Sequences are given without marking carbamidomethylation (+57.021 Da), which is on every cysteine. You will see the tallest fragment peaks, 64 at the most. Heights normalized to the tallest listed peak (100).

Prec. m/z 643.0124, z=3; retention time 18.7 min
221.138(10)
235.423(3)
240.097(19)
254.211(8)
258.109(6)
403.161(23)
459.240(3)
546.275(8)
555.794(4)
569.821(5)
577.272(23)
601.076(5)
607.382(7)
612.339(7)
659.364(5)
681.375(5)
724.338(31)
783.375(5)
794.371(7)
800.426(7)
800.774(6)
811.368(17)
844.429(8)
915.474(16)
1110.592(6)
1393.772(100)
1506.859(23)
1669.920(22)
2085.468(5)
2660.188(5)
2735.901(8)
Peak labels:
mz,ion
1110.592,y9
555.794,y9^2
612.339,y10^2
1393.772,y12
1506.859,y13
1669.920,y14
258.109,b2
240.097,b2-H2O
403.161,b3-H2O
800.426,b7-NH3
Best match: EQYLGLLSDFLEKFPK (prob. 0.90)
Theoretical neutral mass: 1926.0139 Da; Error: +0.8 ppm; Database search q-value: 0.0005

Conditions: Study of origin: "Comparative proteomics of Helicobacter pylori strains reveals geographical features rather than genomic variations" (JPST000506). Conditions of this sample: organism: Helicobacter pylori. The proteins were cleaved with trypsin.